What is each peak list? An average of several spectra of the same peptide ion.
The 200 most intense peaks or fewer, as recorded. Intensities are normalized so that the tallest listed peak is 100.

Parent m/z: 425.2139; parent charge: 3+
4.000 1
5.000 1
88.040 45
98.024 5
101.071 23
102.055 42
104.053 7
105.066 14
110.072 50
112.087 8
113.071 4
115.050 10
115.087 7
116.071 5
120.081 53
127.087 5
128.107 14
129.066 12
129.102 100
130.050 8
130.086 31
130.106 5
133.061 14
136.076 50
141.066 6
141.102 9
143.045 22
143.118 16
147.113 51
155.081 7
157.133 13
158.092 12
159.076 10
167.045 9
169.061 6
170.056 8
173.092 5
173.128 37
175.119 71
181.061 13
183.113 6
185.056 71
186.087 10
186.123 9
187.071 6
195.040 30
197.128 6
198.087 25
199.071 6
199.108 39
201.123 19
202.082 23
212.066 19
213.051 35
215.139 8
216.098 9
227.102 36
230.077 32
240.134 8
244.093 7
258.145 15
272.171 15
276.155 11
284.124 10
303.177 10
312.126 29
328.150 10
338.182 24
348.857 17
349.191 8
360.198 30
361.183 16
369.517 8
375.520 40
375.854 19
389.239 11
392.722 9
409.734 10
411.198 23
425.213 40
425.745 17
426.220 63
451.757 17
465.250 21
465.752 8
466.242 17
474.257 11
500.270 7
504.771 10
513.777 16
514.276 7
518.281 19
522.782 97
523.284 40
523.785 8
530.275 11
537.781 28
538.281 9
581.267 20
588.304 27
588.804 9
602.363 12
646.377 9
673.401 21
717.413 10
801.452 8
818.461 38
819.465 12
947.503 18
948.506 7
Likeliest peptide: DNPETAKEIEK
Confidence in the match: 99%
Modifications: none
Source protein: Protein RecA (recA, P0A7G6)
Location: 312-322
Organism: Escherichia coli
Order not fixed by the main ion series: D1-N2
Assigned peaks:
- 88.040: a1+
- 102.055: imm. E
- 129.102: y1-H2O+
- 130.086: y1-NH3+
- 130.106: y1-H2O+ iso1
- 147.113: y1+
- 202.082: a2+
- 212.066: b2-H2O+
- 213.051: b2-NH3+
- 230.077: b2+
- 258.145: y2-H2O+
- 276.155: y2+
- 328.150: internal-PET
- 348.857: y9+++
- 349.191: y9+++ iso1
- 389.239: y3+
- 409.734: y7++
- 425.213: parent+++
- 465.250: y8-H2O++
- 465.752: y8-H2O++ iso1
- 474.257: y8++
- 500.270: y4-H2O+
- 513.777: y9-H2O++
- 514.276: y9-H2O++ iso1
- 518.281: y4+
- 522.782: y9++
- 523.284: y9++ iso1
- 523.785: y9++ iso2
- 646.377: y5+
- 717.413: y6+
- 818.461: y7+
- 819.465: y7+ iso1
- 947.503: y8+
- 948.506: y8+ iso1

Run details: Biological source: Escherichia coli. Frag. method: HCD.